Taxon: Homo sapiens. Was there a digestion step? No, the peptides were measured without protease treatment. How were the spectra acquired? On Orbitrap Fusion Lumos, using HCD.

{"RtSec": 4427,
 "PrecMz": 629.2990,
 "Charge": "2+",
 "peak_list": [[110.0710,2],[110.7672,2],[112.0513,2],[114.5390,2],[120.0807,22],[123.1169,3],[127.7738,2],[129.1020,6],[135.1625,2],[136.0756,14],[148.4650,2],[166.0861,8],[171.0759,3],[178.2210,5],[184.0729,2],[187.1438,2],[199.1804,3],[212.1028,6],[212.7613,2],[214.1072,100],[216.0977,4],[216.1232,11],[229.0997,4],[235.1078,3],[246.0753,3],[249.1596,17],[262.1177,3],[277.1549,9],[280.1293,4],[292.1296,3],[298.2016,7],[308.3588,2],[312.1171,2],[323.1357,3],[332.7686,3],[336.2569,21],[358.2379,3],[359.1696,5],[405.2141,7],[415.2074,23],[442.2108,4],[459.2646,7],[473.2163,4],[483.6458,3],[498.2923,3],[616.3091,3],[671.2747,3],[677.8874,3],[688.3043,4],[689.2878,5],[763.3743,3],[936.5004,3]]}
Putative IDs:
1) LYQPNFNTNF	99%
Modifications: none
Mass error: +0.7 ppm
Bond coverage: 6 of 9
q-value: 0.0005
Residues the ladder does not order: L1-Y2, P4-N5, N7-T8
Annotation: 120.08 -> immonium F | 249.16 -> a2 | 136.08 -> immonium Y | 277.15 -> b2 | 166.09 -> y1 | 405.21 -> b3 | 359.17 -> internal PNF | 280.13 -> y2 | 473.22 -> internal PNFN | 688.30 -> internal PNFNTN | 616.31 -> b5 | 262.12 -> y2-H2O | 763.37 -> b6